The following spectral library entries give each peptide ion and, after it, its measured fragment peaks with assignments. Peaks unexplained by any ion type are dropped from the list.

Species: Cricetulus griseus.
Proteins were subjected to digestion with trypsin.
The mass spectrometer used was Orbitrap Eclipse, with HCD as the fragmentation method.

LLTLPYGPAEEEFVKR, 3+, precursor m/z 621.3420
175.119 5 y1
187.144 8 int(LT-CO)
197.129 2 int(LT-H2O)
199.181 22 a2
215.139 5 int(LT)
227.176 16 b2
233.129 10 int(PY-CO)
261.124 6 int(PY)
303.215 1 y2
310.213 16 b3-H2O
318.146 6 int(PYG)
328.224 13 b3
402.283 1 y3
423.298 5 b4-H2O
486.236 1 int(PYGPA)
512.270 1 y13(3+)
549.353 3 y4
552.790 6 y9(2+)
581.300 21 y10(2+)
615.279 1 int(PYGPAE)
662.832 11 y11(2+)
678.394 3 y5
702.353 3 y12-H2O(2+)
711.358 100 y12(2+)
767.900 11 y13(2+)
807.438 6 y6
818.424 7 y14(2+)
874.966 1 y15(2+)
936.481 4 y7
1007.517 3 y8
1104.569 11 y9
1161.591 18 y10
1324.654 5 y11
1421.706 6 y12
Confidence: near certain

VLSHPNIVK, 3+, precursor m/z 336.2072
110.071 100 imm(H)
129.102 74 y1-H2O
130.086 47 y1-NH3
147.113 50 y1
185.165 25 a2
246.182 12 y2
320.172 14 int(LSH-H2O)
325.187 53 int(PNI)
338.183 17 int(LSH)
354.214 17 y6(2+)
397.730 7 y7(2+)
424.256 13 int(PNIV)
436.194 6 int(SHPN)
570.361 69 y5
Confidence: near certain